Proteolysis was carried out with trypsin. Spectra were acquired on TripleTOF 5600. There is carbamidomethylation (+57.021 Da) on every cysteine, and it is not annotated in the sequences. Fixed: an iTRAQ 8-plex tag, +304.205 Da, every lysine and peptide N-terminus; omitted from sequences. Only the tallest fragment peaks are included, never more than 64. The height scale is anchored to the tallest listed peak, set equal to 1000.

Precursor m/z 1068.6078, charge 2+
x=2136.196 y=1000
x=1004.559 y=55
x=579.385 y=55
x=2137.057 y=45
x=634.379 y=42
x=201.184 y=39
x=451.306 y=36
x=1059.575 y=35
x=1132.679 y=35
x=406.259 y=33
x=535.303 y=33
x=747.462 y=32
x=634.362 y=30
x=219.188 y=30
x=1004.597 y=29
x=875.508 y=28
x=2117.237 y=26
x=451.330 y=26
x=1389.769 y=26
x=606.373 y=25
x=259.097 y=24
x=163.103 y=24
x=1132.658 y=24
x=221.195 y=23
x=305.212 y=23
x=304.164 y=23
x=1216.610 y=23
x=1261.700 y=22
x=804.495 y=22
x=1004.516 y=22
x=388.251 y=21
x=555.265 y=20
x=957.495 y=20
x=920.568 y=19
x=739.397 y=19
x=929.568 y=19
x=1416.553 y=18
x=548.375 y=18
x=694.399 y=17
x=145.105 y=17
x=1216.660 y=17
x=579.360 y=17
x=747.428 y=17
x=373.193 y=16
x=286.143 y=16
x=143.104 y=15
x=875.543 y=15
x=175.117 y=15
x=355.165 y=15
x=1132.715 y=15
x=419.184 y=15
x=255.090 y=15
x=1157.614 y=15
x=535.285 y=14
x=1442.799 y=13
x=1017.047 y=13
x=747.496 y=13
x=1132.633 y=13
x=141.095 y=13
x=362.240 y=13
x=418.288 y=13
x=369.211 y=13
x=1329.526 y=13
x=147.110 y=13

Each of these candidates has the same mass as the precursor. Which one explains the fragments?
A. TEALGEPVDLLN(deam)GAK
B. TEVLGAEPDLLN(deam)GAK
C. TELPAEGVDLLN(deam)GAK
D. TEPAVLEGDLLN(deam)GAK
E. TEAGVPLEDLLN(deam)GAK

Candidate B, TEVLGAEPDLLN(deam)GAK. How many b and y ions match? 7 for A, 14 for B, 7 for C, 7 for D and 7 for E.

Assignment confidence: confident
Fragment annotation:
m/z 305.21: cleaved tag
m/z 406.26: b1
m/z 535.30: b2
m/z 579.39: y3
m/z 606.37: a3
m/z 634.38: b3
m/z 694.40: y4
m/z 747.46: b4
m/z 875.51: b6
m/z 920.57: y6
m/z 1004.56: b7
m/z 1132.66: y8
m/z 1216.66: b9
m/z 1261.70: y9
m/z 1389.77: y11
m/z 1442.80: b11
m/z 2136.20: prec